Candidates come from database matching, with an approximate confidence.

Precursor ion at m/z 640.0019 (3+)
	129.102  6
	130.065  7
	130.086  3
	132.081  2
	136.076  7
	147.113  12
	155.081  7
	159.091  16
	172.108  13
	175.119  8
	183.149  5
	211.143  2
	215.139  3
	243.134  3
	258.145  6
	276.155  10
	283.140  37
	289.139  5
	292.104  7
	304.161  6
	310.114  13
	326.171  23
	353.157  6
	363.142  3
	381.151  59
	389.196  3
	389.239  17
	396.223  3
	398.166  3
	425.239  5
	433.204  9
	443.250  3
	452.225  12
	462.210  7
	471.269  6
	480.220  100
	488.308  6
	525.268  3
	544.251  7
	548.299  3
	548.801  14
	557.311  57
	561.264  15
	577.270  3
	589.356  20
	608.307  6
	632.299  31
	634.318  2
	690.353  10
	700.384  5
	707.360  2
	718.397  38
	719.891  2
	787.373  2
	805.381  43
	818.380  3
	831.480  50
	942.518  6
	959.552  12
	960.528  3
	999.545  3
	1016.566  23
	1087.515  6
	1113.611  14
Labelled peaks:
480.220: b5+
381.151: b4+
557.311: y10++
831.480: y7+
805.381: b8+
718.397: y6+
283.140: int(PGQ)
1016.566: y9+
326.171: int(PLD)
589.356: y5+
389.239: y3+
1113.611: y10+
548.801: y10-NH3++
310.114: b3+
147.113: y1+
452.225: a5+
690.353: b7+
276.155: y2+
462.210: b5-H2O+
155.081: int(PG)
292.104: b3-H2O+
1087.515: b11+
471.269: y8-H2O++
258.145: y2-H2O+
488.308: y4+
353.157: a4+
942.518: y8-NH3+
608.307: int(PLDPGQ)
129.102: y1-H2O+
425.239: int(VPLD)
289.139: b6++
183.149: int(PL-CO)
700.384: y6-H2O+
363.142: b4-H2O+
577.270: b6+
398.166: int(DPGQ)
243.134: int(LE)
443.250: int(LETV)
130.086: y1-NH3+
396.223: int(PGQL)
215.139: int(LE-CO)
525.268: int(PGQLE)
787.373: b8-H2O+
211.143: int(PL)
719.891: y13++
Plausible peptides: {"GDHAVPLDPGQLETVLEK": 0.99}
Calculated monoisotopic mass: 1916.9844 Da | Error: -0.3 ppm | Share of listed intensity explained: 82% | Source protein: Sorting nexin-11 (SNX11, Q9Y5W9) | Protein positions: 253-270 | Protein's organism: Homo sapiens | Precursor neutral mass: 1916.984 Da

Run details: Species of origin: Homo sapiens. Fragmented using HCD.